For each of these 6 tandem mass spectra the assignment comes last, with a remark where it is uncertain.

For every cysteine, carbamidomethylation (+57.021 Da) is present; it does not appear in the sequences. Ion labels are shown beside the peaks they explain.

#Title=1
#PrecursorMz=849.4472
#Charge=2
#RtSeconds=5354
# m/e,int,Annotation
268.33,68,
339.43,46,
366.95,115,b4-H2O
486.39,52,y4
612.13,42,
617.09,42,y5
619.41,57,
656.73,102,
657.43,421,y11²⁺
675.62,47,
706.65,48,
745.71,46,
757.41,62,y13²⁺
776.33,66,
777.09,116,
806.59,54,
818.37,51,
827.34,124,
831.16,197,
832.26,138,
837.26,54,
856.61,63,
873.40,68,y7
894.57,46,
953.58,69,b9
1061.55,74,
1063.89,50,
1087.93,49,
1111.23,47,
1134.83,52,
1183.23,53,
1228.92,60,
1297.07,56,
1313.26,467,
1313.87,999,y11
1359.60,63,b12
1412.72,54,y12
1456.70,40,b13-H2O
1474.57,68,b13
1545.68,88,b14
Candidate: ALTVPELTQQMFDAK(+6) (99%)
Modifications: a heavy SILAC label on K15; Formula: C69[13C]6H122N18O24S; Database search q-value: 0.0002; Measured neutral mass: 1696.880 Da

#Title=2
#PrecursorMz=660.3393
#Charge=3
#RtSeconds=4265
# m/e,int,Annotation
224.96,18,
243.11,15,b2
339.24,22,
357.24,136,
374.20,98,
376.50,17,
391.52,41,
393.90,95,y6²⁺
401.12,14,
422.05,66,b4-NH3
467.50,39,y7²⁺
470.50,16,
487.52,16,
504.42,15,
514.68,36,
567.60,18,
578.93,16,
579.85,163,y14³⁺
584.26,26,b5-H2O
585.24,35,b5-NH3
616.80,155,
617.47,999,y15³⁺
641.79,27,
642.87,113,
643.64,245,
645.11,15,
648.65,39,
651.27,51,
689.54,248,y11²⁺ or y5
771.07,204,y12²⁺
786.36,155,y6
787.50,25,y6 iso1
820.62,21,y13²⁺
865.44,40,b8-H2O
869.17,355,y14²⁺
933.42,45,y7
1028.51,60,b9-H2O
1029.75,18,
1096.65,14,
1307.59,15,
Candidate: QNPVYAPLYFPEELHR(+6) (90%)
Modifications: a heavy SILAC label on R16; Formula: C87[13C]6H133N23O25; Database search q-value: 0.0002; Protein match: Heme oxygenase 1 (Hmox1, P14901); Measured neutral mass: 1977.996 Da

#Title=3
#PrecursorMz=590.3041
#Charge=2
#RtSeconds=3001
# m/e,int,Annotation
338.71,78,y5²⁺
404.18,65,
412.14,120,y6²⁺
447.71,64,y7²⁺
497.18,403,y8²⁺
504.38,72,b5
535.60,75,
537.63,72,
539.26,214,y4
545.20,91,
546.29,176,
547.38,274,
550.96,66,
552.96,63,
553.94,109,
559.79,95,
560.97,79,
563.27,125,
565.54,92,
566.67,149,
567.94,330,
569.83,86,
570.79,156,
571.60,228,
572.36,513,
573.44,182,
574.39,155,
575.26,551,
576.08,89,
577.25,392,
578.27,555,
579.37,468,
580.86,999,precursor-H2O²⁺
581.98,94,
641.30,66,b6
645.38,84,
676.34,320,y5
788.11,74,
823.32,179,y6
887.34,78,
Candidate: ADVAFHFNPR(+6) (99%)
Modifications: a heavy SILAC label on R10; Formula: C48[13C]6H76N16O14; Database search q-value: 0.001; Measured neutral mass: 1178.594 Da

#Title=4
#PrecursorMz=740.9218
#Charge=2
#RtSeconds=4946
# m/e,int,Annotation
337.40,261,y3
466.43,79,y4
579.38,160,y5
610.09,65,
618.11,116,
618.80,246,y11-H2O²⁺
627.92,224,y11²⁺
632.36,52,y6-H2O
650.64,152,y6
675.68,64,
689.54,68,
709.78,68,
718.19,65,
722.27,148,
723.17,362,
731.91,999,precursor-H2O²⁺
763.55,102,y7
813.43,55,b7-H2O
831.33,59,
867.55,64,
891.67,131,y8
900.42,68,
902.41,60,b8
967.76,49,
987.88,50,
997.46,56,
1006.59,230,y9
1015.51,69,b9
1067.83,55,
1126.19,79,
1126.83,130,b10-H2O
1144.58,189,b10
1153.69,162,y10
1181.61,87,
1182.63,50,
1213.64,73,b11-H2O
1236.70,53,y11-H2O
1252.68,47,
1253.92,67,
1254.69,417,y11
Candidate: ILTFDQLALESPK(+6) (99%)
Modifications: a heavy SILAC label on K13; Formula: C62[13C]6H111N15O21; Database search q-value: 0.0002; Protein match: Large ribosomal subunit protein eL18 (Rpl18, P35980); Measured neutral mass: 1479.829 Da

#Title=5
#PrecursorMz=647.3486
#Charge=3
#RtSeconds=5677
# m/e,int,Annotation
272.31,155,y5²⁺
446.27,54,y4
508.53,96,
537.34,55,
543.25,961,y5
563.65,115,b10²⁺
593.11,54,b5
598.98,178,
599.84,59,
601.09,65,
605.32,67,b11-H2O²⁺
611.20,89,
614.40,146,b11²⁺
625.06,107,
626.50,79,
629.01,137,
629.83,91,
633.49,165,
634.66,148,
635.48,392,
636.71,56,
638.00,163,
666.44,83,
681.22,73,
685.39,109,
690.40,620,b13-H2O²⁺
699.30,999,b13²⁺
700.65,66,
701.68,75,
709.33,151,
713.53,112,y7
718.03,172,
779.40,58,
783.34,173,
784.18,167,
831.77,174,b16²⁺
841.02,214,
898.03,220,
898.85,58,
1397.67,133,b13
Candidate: DNHLLGTFDLTGIPPAPR(+6) (90%)
Modifications: a heavy SILAC label on R18; Formula: C81[13C]6H136N24O26; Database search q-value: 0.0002; Protein match: Endoplasmic reticulum chaperone BiP (Hspa5, P20029); Measured neutral mass: 1939.024 Da

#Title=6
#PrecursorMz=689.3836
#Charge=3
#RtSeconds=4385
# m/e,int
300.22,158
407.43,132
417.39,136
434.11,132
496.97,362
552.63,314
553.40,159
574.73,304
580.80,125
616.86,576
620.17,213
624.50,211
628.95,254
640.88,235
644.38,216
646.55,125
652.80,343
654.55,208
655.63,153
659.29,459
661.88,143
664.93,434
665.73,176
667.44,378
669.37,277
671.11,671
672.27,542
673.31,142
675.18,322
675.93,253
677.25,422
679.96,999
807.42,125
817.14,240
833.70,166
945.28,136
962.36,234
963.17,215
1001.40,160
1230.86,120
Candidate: unknown
Measured neutral mass: 2065.129 Da

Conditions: The origin of the sample is Mus musculus. TtT/GF cells SILAC-labelled (light Arg/Lys vs 13C6 Arg/Lys); vehicle (light) mixed with TGFβ or SB431542 (heavy) samples; proteins fractionated into about 24 fractions; LC-MS/MS on LTQ Orbitrap. Digested with trypsin. Tandem mass spectra were obtained on LTQ Orbitrap. Low-resolution MS/MS; allow 0.5 m/z on fragment masses.